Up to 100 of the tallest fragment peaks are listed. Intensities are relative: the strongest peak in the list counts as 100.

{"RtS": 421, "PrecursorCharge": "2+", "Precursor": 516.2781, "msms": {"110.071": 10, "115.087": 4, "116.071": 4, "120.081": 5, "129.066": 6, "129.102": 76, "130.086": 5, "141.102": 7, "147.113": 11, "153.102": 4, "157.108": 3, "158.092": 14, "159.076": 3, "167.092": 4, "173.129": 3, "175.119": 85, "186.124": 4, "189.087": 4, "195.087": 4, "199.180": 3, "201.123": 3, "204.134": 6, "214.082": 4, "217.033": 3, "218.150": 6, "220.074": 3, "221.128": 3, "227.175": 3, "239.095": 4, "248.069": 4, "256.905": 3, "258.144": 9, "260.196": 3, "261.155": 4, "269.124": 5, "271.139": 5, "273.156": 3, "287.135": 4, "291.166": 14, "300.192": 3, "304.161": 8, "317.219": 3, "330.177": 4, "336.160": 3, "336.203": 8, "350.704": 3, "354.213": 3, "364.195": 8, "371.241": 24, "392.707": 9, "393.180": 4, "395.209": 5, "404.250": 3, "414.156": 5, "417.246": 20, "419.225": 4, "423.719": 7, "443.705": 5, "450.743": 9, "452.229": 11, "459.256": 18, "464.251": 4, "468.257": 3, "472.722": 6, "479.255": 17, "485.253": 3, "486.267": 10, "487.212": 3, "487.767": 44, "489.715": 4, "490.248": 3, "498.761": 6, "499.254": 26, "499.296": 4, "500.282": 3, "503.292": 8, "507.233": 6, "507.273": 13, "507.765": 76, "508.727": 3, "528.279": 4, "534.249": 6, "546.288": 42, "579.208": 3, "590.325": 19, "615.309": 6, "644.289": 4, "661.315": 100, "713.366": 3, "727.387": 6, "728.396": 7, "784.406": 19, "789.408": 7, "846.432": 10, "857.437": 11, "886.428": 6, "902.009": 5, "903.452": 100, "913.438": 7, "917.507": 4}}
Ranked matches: {"KK(+114.04)DELER": 0.99}
Theoretical neutral mass: 1030.5407 Da; Precursor error: +0.9 ppm; Matched intensity: 49%; Measured neutral mass: 1030.542 Da
Fragment ions: 175.119 y_1, 304.161 y_2, 417.246 y_3, 546.288 y_4, 661.315 y_5, 903.452 y_6, 452.229 y_6^2, 371.241 b_2, 486.267 b_3, 615.309 b_4, 728.396 b_5, 857.437 b_6, 157.108 y_1-18, 158.092 y_1-17, 287.135 y_2-17, 528.279 y_4-18, 644.289 y_5-17, 886.428 y_6-17, 354.213 b_2-17, 468.257 b_3-18, 507.273 precursor-18^2, 507.765 precursor-17^2, 487.212 internal K(+114.04)DE

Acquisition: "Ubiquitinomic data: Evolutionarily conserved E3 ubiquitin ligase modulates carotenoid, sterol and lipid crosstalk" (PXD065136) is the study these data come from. The biological source of the sample is Phaffia rhodozyma. Experimental condition: strain: CBS 6938; genotype: wild type; material: cells; time: 12 h culture; extract: K-ε-GG ubiquitin remnant peptide enrichment. The proteins had been digested by trypsin. Instrument: Q Exactive HF-X, HCD.